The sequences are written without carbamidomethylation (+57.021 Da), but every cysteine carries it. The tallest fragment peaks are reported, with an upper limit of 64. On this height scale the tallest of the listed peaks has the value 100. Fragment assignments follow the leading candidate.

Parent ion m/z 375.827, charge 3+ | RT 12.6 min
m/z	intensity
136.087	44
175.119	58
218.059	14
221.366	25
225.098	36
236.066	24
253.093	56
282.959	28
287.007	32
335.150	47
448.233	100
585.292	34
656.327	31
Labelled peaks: 175.119: y1, 335.150: y2, 448.233: y3, 585.292: y4, 656.327: y5, 253.093: b2, 225.098: a2, 218.059: internal-GC
Potential peptides:
1. DHGCAHICR (prob. 99%)
Chemical formula: C43H68N18O14S2
Calculated monoisotopic mass: 1124.4604 Da
Intensity explained: 71%
Cleavages seen: 6 of 8
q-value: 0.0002
Protein match: Signal peptide, CUB and EGF-like domain-containing protein 1 (SCUBE1, F6RWH6)
Position in protein: 170-178
Taxon: Equus caballus
Observed mass: 1124.459 Da
Stretches of unproven order: D1-H2, G3-C4

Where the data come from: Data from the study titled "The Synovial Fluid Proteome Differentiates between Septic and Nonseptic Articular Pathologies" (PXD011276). Taxon: Equus caballus. The digestion used trypsin. Tandem mass spectra were obtained on Q Exactive.